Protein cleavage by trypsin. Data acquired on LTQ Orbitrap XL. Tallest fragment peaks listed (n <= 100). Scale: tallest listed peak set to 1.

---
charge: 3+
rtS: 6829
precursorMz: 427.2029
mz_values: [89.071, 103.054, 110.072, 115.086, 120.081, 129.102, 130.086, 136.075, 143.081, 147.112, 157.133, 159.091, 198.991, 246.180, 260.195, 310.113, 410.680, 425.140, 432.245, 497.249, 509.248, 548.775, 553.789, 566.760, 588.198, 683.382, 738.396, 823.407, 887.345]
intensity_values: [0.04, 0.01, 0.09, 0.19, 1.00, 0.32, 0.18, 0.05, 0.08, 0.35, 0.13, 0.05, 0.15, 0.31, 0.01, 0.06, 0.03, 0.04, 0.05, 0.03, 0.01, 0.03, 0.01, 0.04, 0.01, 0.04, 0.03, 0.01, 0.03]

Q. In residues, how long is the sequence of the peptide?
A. 11 residues.

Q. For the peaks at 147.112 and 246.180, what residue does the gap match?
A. Observed 99.068, residue mass 99.068, matched to valine (V).

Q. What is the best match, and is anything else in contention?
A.
#1 FDGHDYLADVK - 99%

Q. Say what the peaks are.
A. 120.081 immonium F | 147.112 y1 | 129.102 y1-H2O | 246.180 y2 | 130.086 y1-NH3 | 110.072 immonium H | 310.113 DGH internal | 432.245 y4 | 136.075 immonium Y | 566.760 y10^2 | 425.140 DGHD internal | 509.248 y9^2 | 823.407 y7